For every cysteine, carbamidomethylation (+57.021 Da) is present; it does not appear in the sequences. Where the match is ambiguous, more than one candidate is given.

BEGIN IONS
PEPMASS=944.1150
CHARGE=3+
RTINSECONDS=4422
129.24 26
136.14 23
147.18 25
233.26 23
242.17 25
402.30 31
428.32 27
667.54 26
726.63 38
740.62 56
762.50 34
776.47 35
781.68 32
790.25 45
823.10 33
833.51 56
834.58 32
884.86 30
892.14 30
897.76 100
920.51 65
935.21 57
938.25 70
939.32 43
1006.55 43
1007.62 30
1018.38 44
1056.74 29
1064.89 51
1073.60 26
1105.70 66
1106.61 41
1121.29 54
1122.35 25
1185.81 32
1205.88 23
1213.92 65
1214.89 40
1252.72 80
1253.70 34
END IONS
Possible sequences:
#1 SGPYGQIFRPDNFVFGQSGAGNNW[Oxidation]AK (70%)
Precursor neutral mass: 2829.323 Da
Labelled peaks: y1-H2O 129.24; Imm-Y 136.14; y1 147.18; b3 242.17; y3-H2O 402.30; b13++ 740.62; y7 776.47; b14++ 790.25; y8 833.51; y8 13C 834.58; b16++ 892.14; y9 920.51; precursor-H2O+++ 938.25; b9 1006.55; b9 13C 1007.62; y19++ 1064.89; y11 1105.70; y11 13C 1106.61; y20++ 1121.29; y22++ 1213.92; y12 1252.72; y12 13C 1253.70

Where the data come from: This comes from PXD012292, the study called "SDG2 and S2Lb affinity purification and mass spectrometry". The sample comes from Arabidopsis thaliana. Protein digestion was performed with trypsin. Mass spectrometer used: Orbitrap Fusion. The fragment scans are low resolution (about ±0.5 m/z).